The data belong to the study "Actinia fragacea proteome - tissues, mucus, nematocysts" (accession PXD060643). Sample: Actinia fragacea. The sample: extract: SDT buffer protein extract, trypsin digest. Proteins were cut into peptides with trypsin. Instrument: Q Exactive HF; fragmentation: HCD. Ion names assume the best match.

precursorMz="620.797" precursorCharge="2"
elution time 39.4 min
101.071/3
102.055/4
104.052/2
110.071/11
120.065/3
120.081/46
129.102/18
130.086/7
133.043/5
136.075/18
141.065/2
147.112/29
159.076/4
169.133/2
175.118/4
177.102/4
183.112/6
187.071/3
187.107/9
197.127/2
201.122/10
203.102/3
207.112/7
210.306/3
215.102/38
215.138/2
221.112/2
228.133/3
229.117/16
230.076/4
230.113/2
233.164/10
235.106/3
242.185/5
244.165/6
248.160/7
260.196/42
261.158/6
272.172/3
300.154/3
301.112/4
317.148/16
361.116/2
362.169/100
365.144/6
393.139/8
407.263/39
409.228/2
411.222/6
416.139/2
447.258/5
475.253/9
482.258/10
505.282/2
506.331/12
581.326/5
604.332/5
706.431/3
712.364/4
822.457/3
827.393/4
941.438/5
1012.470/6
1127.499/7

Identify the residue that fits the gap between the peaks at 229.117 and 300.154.
The spacing comes out at 71.037. That corresponds to alanine (A), residue mass 71.037.

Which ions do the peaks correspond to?
y1 +K 147.112, y2 +T 248.160, y3 +Y 411.222, y4 +A 482.258, y5 +V 581.326, y6 +M 712.364, y7 +D 827.393, y8 +N 941.438, y9 +A 1012.470, y10 +D 1127.499, b2 +ID 229.117, b3 +A 300.154, y1-H2O 129.102, y1-NH3 130.086, a2 201.122, int. DAN 301.112, int. NDM 361.116, int. DAND 416.139, Imm-M 104.052, Imm-Y 136.075

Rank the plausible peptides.
IDANDMVAYTK
Probability correct: 99%

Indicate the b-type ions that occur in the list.
b2 and b3.